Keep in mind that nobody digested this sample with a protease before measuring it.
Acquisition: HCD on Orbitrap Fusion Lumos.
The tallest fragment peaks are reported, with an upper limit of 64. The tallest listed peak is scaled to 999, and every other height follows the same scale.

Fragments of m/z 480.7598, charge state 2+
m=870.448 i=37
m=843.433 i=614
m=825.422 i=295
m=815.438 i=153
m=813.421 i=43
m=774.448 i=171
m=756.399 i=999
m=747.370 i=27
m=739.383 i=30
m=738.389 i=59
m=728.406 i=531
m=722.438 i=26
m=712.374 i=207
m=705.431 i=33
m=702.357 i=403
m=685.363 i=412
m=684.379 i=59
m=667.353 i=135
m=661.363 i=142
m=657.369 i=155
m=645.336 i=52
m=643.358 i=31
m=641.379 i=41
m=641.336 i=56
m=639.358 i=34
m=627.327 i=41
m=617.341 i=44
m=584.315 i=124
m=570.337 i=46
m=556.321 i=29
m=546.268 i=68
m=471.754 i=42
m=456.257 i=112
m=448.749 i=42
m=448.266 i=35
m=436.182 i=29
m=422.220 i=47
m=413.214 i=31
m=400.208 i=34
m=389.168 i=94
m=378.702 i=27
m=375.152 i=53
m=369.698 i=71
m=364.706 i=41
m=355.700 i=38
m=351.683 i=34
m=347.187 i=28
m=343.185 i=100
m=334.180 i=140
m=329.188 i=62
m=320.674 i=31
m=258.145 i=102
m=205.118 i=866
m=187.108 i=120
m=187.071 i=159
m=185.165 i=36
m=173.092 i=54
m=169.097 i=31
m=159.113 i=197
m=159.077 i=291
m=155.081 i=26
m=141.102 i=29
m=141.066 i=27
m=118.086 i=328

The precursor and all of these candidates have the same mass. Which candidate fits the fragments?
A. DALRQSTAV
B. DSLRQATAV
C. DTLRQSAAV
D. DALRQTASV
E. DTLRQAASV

Pick D, DALRQTASV.

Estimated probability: 0.99
Assignments: y1 at 118.086, internal TA-H2O at 155.081, a2 at 159.077, internal TA at 173.092, b2 at 187.071, y2-H2O at 187.108, y2 at 205.118, y3-H2O at 258.145, b6-H2O^2+ at 334.180, b6^2+ at 343.185, b7-H2O^2+ at 369.698, b7^2+ at 378.702, b8-H2O^2+ at 413.214, b8^2+ at 422.220, b4 at 456.257, precursor-H2O^2+ at 471.754, a5 at 556.321, b5 at 584.315, y6-H2O at 643.358, a6 at 657.369, y6 at 661.363, b6-H2O at 667.353, b6 at 685.363, a7 at 728.406, b7-H2O at 738.389, b7 at 756.399, y7 at 774.448, a8 at 815.438, b8-H2O at 825.422, b8 at 843.433